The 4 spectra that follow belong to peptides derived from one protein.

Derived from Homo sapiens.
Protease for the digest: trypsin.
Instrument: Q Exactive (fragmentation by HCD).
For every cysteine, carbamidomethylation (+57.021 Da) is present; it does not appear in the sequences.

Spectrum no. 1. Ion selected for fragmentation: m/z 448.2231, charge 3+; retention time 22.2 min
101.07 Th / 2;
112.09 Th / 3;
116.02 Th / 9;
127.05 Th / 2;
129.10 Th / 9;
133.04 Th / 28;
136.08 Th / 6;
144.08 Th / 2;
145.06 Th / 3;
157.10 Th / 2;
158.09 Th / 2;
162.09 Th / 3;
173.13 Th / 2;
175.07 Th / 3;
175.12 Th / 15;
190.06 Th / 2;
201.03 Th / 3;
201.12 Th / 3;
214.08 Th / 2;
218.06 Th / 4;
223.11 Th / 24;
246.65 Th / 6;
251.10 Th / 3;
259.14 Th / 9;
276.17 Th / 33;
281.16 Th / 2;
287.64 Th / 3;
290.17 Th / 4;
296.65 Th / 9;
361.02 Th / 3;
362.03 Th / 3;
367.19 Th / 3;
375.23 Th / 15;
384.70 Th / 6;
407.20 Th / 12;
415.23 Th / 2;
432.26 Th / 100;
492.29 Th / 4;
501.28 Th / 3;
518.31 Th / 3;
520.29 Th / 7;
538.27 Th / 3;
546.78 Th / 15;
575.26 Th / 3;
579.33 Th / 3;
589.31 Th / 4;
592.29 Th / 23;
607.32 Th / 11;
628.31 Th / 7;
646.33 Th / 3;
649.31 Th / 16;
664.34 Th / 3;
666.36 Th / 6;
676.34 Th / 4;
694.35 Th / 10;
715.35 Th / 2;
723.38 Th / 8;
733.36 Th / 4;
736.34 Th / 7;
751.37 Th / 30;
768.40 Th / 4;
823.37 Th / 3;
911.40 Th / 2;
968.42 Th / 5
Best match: SYRISSGCGVTR, probability 0.99
Identified fragments:
| m/z | ion |
|---|---|
| 112.09 | Imm-R-NH3 |
| 127.05 | internal-SG-H2O |
| 129.10 | internal-GV-CO |
| 133.04 | Imm-C(cam) |
| 136.08 | Imm-Y |
| 145.06 | internal-SG |
| 157.10 | internal-GV |
| 158.09 | y1-NH3 |
| 173.13 | internal-IS-CO |
| 175.07 | internal-SS |
| 175.12 | y1 |
| 190.06 | internal-GC-CO |
| 201.12 | internal-IS |
| 218.06 | internal-GC |
| 223.11 | a2 |
| 251.10 | b2 |
| 259.14 | y2-NH3 |
| 276.17 | y2 |
| 287.64 | y5-H2O(2+) |
| 296.65 | y5(2+) |
| 367.19 | b7-H2O(2+) |
| 375.23 | y3 |
| 407.20 | b3 |
| 415.23 | y4-NH3 |
| 432.26 | y4 |
| 492.29 | a4 |
| 520.29 | b4 |
| 538.27 | y10-NH3(2+) |
| 546.78 | y10(2+) |
| 575.26 | y5-NH3 |
| 579.33 | a5 |
| 589.31 | b5-H2O |
| 592.29 | y5 |
| 607.32 | b5 |
| 628.31 | y11(2+) |
| 649.31 | y6 |
| 666.36 | a6 |
| 676.34 | b6-H2O |
| 694.35 | b6 |
| 723.38 | a7 |
| 733.36 | b7-H2O |
| 736.34 | y7 |
| 751.37 | b7 |
| 823.37 | y8 |
| 911.40 | b8 |
| 968.42 | b9 |

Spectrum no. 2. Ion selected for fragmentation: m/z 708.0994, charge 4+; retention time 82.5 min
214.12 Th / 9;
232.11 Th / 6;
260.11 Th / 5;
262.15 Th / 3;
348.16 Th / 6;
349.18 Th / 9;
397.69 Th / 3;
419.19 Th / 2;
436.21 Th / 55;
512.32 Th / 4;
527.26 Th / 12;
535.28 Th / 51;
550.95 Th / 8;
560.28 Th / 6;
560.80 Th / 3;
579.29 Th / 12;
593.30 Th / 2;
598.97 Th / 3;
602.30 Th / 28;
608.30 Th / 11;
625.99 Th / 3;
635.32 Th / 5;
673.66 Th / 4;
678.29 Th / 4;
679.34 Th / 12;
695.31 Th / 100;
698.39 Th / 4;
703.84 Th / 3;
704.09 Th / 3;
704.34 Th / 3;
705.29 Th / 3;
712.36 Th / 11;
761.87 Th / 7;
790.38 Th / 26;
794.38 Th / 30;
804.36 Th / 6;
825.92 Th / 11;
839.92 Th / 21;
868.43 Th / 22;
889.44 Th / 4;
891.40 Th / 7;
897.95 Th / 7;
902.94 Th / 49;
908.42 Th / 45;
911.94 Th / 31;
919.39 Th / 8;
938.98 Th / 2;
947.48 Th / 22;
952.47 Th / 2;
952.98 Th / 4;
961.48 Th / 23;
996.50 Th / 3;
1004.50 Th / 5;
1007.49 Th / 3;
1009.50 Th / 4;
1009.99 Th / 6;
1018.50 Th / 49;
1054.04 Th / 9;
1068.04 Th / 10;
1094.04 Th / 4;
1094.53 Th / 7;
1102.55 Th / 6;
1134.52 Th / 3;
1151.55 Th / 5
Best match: RLLEGEEHRLCEGVGSVNVCVSSSR, probability 0.99
Identified fragments:
| m/z | ion |
|---|---|
| 214.12 | internal-VN |
| 232.11 | internal-VC-CO |
| 260.11 | internal-VC |
| 262.15 | y2 |
| 348.16 | y6(2+) |
| 349.18 | y3 |
| 397.69 | y7(2+) |
| 419.19 | y4-NH3 |
| 436.21 | y4 |
| 512.32 | b4 |
| 527.26 | b13(3+) |
| 535.28 | y5 |
| 560.28 | b14(3+) |
| 560.80 | b9(2+) |
| 579.29 | b15(3+) |
| 608.30 | b16(3+) |
| 678.29 | y6-NH3 |
| 679.34 | b18(3+) |
| 695.31 | y6 |
| 703.84 | p-NH3(4+) |
| 704.09 | p-NH3(4+) M+1 |
| 704.34 | p-NH3(4+) M+2 |
| 712.36 | b19(3+) |
| 761.87 | b12(2+) |
| 790.38 | b13(2+) |
| 794.38 | y7 |
| 839.92 | b14(2+) |
| 868.43 | b15(2+) |
| 891.40 | y8-NH3 |
| 902.94 | b16-H2O(2+) |
| 908.42 | y8 |
| 911.94 | b16(2+) |
| 952.47 | b17-H2O(2+) |
| 952.98 | b17-H2O(2+) M+1 |
| 961.48 | b17(2+) |
| 1007.49 | y9 |
| 1009.50 | b18-H2O(2+) |
| 1009.99 | b18-NH3(2+) |
| 1018.50 | b18(2+) |
| 1068.04 | b19(2+) |
| 1094.53 | y10 |
| 1134.52 | y11-NH3 |
| 1151.55 | y11 |

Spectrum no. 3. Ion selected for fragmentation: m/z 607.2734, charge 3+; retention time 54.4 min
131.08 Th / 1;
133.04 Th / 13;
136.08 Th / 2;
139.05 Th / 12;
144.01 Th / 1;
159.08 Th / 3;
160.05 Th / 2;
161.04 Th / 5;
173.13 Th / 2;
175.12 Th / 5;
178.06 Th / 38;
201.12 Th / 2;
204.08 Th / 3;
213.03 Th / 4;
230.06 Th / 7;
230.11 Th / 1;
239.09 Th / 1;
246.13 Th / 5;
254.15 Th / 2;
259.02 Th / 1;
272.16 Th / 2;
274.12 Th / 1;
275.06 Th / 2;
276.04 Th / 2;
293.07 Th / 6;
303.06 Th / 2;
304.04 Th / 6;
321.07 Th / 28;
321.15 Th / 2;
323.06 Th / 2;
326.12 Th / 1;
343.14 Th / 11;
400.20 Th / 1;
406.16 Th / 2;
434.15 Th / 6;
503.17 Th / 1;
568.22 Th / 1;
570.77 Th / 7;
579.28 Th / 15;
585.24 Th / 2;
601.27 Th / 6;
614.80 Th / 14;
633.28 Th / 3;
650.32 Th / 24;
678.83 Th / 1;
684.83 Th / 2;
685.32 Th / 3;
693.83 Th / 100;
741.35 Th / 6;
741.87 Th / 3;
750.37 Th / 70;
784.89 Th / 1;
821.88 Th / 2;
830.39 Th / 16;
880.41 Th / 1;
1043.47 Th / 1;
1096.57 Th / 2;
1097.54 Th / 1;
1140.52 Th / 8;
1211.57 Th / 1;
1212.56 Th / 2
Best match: CCISAAPYRGVSCYR, probability 0.99
Identified fragments:
| m/z | ion |
|---|---|
| 131.08 | internal-SA-CO |
| 133.04 | a1 |
| 136.08 | Imm-Y |
| 159.08 | internal-SA |
| 173.13 | internal-IS-CO |
| 175.12 | y1 |
| 201.12 | internal-IS |
| 230.11 | internal-SAA |
| 246.13 | internal-CI-CO |
| 254.15 | internal-ISA-H2O |
| 272.16 | internal-ISA |
| 274.12 | internal-CI |
| 293.07 | a2 |
| 303.06 | b2-H2O |
| 321.07 | b2 |
| 406.16 | a3 |
| 434.15 | b3 |
| 503.17 | b4-H2O |
| 568.22 | y4-NH3 |
| 570.77 | y9-NH3(2+) |
| 579.28 | y9(2+) |
| 585.24 | y4 |
| 601.27 | p-H2O(3+) |
| 614.80 | y10(2+) |
| 650.32 | y11(2+) |
| 684.83 | y12-H2O(2+) |
| 685.32 | y12-NH3(2+) |
| 693.83 | y12(2+) |
| 750.37 | y13(2+) |
| 821.88 | y14-NH3(2+) |
| 830.39 | y14(2+) |
| 880.41 | y7-NH3 |
| 1043.47 | y8-NH3 |
| 1140.52 | y9-NH3 |
| 1211.57 | y10-NH3 |

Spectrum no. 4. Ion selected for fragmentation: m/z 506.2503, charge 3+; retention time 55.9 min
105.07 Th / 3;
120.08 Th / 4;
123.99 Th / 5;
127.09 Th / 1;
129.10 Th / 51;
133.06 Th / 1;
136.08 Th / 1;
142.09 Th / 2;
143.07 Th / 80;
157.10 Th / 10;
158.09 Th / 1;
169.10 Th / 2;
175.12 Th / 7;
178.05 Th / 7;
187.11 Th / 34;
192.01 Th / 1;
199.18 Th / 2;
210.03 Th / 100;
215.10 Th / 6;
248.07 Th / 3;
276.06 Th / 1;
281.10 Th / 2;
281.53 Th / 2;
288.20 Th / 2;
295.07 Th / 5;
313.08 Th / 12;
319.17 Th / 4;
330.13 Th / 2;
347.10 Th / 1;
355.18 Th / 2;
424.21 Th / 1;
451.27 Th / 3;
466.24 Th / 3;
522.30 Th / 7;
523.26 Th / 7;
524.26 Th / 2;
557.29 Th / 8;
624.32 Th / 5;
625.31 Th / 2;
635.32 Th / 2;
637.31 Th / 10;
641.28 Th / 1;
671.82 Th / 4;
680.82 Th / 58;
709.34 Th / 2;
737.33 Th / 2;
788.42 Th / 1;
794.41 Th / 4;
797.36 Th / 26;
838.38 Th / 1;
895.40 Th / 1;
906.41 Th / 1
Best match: GVSCYRGLTGFGSR, probability 0.99
Identified fragments:
| m/z | ion |
|---|---|
| 120.08 | Imm-F |
| 129.10 | a2 |
| 136.08 | Imm-Y |
| 157.10 | b2 |
| 158.09 | y1-NH3 |
| 175.12 | y1 |
| 319.17 | y3 |
| 466.24 | y4 |
| 557.29 | y10(2+) |
| 637.31 | y11(2+) |
| 671.82 | b13(2+) |
| 680.82 | y12(2+) |
| 794.41 | y8 |

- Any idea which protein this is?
  Keratin, type II cuticular Hb5 (KRT85, P78386).

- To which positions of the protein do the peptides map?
  SYRISSGCGVTR (5-16), CCISAAPYRGVSCYR (32-46), GVSCYRGLTGFGSR (41-54), RLLEGEEHRLCEGVGSVNVCVSSSR (425-449).

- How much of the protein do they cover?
  The peptides include 60 of the 507 residues of the protein (12%).